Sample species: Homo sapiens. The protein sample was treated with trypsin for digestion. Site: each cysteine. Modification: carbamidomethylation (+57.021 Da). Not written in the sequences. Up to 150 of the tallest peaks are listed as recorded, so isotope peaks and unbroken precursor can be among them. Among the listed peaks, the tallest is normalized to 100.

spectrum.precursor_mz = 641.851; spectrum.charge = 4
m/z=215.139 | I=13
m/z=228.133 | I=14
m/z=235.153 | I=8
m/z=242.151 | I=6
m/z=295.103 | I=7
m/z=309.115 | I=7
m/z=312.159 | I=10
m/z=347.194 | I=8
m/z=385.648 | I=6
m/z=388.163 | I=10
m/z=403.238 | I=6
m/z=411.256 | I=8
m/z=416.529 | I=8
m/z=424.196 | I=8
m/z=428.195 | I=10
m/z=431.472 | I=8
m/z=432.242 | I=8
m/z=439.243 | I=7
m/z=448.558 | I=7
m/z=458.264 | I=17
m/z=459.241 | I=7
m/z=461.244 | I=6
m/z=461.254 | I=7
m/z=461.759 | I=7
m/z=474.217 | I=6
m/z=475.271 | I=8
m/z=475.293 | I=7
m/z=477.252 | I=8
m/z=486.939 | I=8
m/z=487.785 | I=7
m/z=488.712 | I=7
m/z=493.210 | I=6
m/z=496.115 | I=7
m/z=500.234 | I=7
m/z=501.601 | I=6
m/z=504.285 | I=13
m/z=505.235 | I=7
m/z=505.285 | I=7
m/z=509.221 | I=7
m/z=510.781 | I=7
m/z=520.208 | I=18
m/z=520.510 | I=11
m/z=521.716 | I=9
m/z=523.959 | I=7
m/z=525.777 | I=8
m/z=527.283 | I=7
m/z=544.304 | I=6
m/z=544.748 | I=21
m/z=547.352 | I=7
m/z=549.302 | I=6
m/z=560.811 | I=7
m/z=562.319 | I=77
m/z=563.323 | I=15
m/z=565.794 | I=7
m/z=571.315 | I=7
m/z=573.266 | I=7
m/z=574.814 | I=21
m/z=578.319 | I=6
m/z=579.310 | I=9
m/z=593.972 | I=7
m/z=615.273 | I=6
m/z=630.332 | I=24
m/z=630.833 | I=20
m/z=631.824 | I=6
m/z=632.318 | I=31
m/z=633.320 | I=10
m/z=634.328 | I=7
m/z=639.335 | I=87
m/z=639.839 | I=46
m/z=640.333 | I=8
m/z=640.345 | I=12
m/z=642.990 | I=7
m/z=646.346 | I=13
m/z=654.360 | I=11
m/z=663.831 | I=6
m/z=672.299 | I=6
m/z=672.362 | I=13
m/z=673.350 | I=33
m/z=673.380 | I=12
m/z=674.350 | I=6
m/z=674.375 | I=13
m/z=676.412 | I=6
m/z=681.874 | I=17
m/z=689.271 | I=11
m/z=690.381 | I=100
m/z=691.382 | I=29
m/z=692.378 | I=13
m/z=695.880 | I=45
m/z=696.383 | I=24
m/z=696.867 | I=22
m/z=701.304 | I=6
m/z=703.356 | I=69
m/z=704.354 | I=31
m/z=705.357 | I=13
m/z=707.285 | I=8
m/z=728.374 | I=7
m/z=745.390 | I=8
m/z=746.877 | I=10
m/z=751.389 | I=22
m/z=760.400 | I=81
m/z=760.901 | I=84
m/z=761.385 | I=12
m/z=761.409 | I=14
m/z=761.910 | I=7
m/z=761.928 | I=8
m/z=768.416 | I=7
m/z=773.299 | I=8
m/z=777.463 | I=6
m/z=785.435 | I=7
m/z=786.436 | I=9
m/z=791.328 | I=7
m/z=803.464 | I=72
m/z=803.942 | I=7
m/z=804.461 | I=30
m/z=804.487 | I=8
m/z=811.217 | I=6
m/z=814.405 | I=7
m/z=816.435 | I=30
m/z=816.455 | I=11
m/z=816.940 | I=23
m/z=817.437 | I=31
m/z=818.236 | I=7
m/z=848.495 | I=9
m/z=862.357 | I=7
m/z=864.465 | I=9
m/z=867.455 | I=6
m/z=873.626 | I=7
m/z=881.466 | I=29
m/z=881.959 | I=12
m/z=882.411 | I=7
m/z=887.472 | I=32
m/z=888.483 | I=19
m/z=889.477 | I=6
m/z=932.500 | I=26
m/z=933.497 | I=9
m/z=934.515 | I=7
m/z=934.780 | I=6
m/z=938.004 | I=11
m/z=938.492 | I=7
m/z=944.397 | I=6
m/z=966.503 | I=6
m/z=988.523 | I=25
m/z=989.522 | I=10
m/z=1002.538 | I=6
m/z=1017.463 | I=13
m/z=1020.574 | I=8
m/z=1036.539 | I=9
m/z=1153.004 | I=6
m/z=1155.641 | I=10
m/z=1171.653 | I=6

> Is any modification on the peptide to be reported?
No, none to report.

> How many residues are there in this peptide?
22 amino acid residues.

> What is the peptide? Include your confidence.
EVTQLRHGVQELEIELQSQLSK
ID confidence: 0.99
Other contenders: none close

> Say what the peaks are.
internal VQ 228.133; internal QL 242.151; b3-H2O 312.159; y4-NH3 458.264; b8++ 461.254; b8++ isotope 461.759; y4 475.293; internal QELE 500.234; b9++ 510.781; y5-H2O 544.304; y5 562.319; y5 isotope 563.323; b5 571.315; b10++ 574.814; y10-NH3++ 579.310; b11-H2O++ 630.332; b11-H2O++ isotope 630.833; b11++ 639.335; b11++ isotope 639.839; b11++ 2nd isotope 640.345; y6-H2O 672.362; y6-NH3 673.350; y6-NH3 isotope 674.350; y6 690.381; y6 isotope 691.382; b12++ 695.880; b12++ isotope 696.383; b13-H2O++ 751.389; b13++ 760.400; b13++ isotope 760.901; b13++ 2nd isotope 761.409; b13++ 3rd isotope 761.910; y7-NH3 786.436; y7 803.464; y7 isotope 804.461; b7 864.465; b15++ 881.466; y8 932.500; y8 isotope 933.497; b16++ 938.004; y17-H2O++ 988.523; b9-H2O 1002.538; b9 1020.574; b18-H2O++ 1036.539

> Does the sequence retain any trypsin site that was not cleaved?
1, on the C-terminal side of R6.

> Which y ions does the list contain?
y4, y5, y6, y7 and y8.